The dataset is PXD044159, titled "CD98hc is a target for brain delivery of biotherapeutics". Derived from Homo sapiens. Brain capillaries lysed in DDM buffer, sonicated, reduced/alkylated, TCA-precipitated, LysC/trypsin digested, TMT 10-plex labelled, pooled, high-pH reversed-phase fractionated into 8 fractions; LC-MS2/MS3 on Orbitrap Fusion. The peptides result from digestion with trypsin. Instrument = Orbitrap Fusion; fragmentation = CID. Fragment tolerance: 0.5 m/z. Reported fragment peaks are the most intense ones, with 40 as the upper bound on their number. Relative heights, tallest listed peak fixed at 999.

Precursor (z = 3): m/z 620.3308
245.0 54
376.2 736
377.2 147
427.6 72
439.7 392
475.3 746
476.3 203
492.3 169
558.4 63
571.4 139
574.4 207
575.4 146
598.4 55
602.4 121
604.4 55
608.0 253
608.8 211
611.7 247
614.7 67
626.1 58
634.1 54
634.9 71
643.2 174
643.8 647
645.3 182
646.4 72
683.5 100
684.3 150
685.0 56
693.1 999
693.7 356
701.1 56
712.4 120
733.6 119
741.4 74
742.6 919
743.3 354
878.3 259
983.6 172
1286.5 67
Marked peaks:
376.2,y1 +K[+229.1629]
475.3,y2 +V
574.4,y3 +V
571.4,y8^2
245.0,b2 +ED
558.4,b9^2
608.0,b10^2 +V
643.2,b11^2 +A
693.1,b12^2 +V
742.6,b13^2 +V
733.6,b13-H2O^2
645.3,y9^2 or y4
684.3,b12-H2O^2 or b12-NH3^2
377.2,y1 13C
476.3,y2 13C
Proposed peptides:
1) EDPQTFYYAVAVVK[+229.1629] - 90%
PTMs: a TMT 6/10/11-plex tag on K14; Share of listed intensity explained: 56%; Cleavages seen: 7 of 13; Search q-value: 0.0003; Source protein: Serotransferrin (TF, P02787); Protein positions: 108-121; Stretches of unproven order: E1-D2, P3-F6, Y7-A9